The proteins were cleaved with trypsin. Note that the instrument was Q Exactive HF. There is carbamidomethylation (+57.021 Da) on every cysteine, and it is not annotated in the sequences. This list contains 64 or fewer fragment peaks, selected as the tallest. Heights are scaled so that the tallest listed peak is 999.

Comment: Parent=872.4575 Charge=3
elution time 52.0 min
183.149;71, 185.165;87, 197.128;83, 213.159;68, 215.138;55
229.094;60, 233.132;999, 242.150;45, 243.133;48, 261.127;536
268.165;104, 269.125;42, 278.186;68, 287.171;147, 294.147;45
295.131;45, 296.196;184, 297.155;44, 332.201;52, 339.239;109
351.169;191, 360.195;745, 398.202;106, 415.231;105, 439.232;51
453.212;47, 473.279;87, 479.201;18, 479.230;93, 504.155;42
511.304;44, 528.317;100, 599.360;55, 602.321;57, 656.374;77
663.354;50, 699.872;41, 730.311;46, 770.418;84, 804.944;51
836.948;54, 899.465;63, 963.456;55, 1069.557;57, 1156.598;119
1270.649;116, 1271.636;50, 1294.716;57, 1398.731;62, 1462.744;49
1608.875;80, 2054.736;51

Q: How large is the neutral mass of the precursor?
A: It comes to 2614.351 Da, via (m/z − 1.00728) × 3.

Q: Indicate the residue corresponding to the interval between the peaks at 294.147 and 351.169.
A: The difference is 57.022, which corresponds to glycine (G), residue mass 57.021.

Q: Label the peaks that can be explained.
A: 294.147 -> y2+ +M[+15.9949]K; 351.169 -> y3+ +G; 479.230 -> y4+ +Q; 663.354 -> y6+ +AL; 963.456 -> y9+ +ENG; 1462.744 -> y14+; 836.948 -> y16++ +PL; 261.127 -> b2+ +M[+15.9949]I; 360.195 -> b3+ +V; 473.279 -> b4+ +I; 602.321 -> b5+ +E; 770.418 -> b15++; 287.171 -> y3-CH4SO+; 415.231 -> y4-CH4SO+; 528.317 -> y5-CH4SO+; 656.374 -> y7-CH4SO+; 1069.557 -> y11-CH4SO+; 1156.598 -> y12-CH4SO+; 1398.731 -> y14-CH4SO+; 1608.875 -> y16-CH4SO+; 804.944 -> y16-CH4SO++; 197.128 -> b2-CH4SO+; 296.196 -> b3-CH4SO+; 233.132 -> a2+; 332.201 -> a3+; 185.165 -> internal IV-CO; 213.159 -> internal IV; 215.138 -> internal IE-CO; 229.094 -> internal GGN; 242.150 -> internal LQ; 243.133 -> internal IE; 269.125 -> internal GNP; 339.239 -> internal PLK

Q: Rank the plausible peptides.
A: {"M[+15.9949]IVIELGGNPLKNSGIENGALQGM[+15.9949]K": "very high, 99%"}